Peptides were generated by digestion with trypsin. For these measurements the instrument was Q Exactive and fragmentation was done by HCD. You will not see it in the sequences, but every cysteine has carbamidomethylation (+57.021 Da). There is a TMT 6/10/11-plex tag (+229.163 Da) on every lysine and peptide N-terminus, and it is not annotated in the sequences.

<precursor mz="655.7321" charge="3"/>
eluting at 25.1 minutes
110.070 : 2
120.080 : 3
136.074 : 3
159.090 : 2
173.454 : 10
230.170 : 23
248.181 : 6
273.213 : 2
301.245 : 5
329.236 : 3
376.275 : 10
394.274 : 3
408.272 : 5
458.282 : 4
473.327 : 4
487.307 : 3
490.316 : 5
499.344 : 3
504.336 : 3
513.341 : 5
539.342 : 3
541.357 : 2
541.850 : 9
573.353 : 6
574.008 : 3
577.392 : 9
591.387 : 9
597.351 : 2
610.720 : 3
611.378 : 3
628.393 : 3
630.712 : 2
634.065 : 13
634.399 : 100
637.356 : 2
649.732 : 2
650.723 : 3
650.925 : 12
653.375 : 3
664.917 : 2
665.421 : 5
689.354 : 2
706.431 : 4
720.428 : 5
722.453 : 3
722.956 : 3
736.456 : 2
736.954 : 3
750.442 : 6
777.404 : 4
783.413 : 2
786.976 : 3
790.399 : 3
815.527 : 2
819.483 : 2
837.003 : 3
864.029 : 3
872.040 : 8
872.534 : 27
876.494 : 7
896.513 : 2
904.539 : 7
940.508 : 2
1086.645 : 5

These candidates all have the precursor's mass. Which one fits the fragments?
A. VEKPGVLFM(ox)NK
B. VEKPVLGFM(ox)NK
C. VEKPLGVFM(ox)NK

Result: C, VEKPLGVFM(ox)NK. b and y ions matched in the spectrum: 9 for A, 9 for B and 12 for C.

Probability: 99%
Fragment matches: 120.080 F immonium | 230.170 cleaved tag | 301.245 a1 | 329.236 b1 | 376.275 y1 | 408.272 b3²⁺ | 458.282 b2 | 490.316 y2 | 504.336 b5-H2O²⁺ | 513.341 b5²⁺ | 541.850 b6²⁺ | 573.353 y3-CH4SO | 591.387 b7²⁺ | 634.399 prec-CH4SO³⁺ | 637.356 y3 | 649.732 prec-H2O³⁺ | 664.917 b8²⁺ | 815.527 b3 | 940.508 y6 | 1086.645 y8-CH4SO